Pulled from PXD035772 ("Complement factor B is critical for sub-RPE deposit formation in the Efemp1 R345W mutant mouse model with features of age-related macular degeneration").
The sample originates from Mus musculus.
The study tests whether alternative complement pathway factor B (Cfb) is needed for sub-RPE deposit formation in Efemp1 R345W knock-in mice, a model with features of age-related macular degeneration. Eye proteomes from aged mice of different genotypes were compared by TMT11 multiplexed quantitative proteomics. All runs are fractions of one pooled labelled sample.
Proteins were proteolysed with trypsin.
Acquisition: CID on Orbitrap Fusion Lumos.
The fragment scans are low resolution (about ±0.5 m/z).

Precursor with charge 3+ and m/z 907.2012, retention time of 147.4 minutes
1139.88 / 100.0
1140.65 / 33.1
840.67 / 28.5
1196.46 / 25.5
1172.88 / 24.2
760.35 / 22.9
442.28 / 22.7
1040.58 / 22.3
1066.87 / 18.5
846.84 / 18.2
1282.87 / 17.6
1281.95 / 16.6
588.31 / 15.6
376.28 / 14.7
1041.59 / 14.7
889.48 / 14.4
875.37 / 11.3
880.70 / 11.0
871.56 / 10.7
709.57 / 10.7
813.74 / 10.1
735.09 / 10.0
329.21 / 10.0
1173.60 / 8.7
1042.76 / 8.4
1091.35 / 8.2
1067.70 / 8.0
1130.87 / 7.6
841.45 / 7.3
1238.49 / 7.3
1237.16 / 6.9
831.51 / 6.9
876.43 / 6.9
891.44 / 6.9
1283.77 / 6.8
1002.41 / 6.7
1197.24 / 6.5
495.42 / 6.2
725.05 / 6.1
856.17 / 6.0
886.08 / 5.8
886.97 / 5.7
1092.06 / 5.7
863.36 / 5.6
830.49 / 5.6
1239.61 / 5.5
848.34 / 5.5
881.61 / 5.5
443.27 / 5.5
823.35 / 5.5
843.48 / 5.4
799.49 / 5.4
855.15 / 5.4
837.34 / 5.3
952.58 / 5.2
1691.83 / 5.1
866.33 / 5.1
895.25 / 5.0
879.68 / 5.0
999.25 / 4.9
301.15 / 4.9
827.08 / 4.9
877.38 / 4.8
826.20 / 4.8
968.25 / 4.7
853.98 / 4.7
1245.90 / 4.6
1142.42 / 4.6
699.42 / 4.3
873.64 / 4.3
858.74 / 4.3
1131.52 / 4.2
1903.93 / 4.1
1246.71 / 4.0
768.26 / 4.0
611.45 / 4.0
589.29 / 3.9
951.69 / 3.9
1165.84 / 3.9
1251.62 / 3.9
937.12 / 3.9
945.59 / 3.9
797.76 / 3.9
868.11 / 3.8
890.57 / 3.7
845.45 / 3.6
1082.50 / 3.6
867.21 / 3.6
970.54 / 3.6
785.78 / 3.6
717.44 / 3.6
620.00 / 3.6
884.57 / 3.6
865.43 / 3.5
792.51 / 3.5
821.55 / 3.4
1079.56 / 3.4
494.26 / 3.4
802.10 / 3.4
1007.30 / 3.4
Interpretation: (tmt)-VIPPAGQTEEAK(tmt)PILEPDK(tmt)
Confidence: 99%
Modified residues: a TMT 6/10/11-plex tag on the N-terminus, a TMT 6/10/11-plex tag on K12 and a TMT 6/10/11-plex tag on K19 | Elemental formula: C115[13C]12H210N25[15N]3O36 | Monoisotopic mass: 2718.5776 Da | Matched intensity: 45% | Source protein: Hypoxia up-regulated protein 1 (Hyou1, Q9JKR6) | Location: 941-959 | Measured neutral mass: 2718.582 Da | Stretches of unproven order: P4-E9, A11-K12, P17-D18
Peak labels: y1+ +K(tmt) = 376.28, y3+ +PD = 588.31, y4+ +E = 717.44, y5+ +L = 830.49, y7+ +PI = 1040.58, y9++ +AK(tmt) = 735.09, y10++ +E = 799.49, y16++ = 1091.35, y17++ +P = 1139.88, y17+++ = 760.35, y18++ +I = 1196.46, b1+ +(tmt)-V = 329.21, b2+ +I = 442.28, b10+ = 1251.62, b12++ +AK(tmt) = 840.67, b13++ +P = 889.48, b14++ +I = 945.59, b16++ +LE = 1066.87, b18++ +PD = 1172.88, a1+ = 301.15, b2+ isotope = 443.27, y3+ isotope = 589.29, y7+ isotope = 1041.59